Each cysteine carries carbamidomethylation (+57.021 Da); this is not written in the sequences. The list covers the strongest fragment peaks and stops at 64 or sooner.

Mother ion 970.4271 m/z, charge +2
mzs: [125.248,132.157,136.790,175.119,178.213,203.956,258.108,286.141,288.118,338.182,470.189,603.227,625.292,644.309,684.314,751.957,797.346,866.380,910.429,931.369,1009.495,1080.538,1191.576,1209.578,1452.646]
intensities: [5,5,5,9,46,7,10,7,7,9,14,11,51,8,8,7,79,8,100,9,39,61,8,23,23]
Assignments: 175.119 = y1, 258.108 = int. QE, 286.141 = int. LGD, 288.118 = int. GTE, 338.182 = y2, 470.189 = b4-18, 603.227 = b5, 625.292 = y5, 797.346 = y7, 910.429 = y8, 931.369 = b8, 1009.495 = y9, 1080.538 = y10, 1191.576 = y11-18, 1209.578 = y11, 1452.646 = y13
Best hit: ETQEDQEAVLGDGTEYR [very high]
Chemical formula: C79H122N22O35 | Calculated mass: 1938.8443 Da | Intensity explained: 83% | Backbone bonds with an ion: 10 of 16 | Precursor neutral mass: 1938.840 Da | Specificity: one end was not made by the enzyme | Residues whose order the peaks leave open: E1-E4, G11-D12, G13-E15

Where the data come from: Experimental condition: run type: standard; material: synthetic tryptic peptide pool. How were the spectra acquired? On Orbitrap Fusion ETD, using HCD. The peptides are synthetic standards.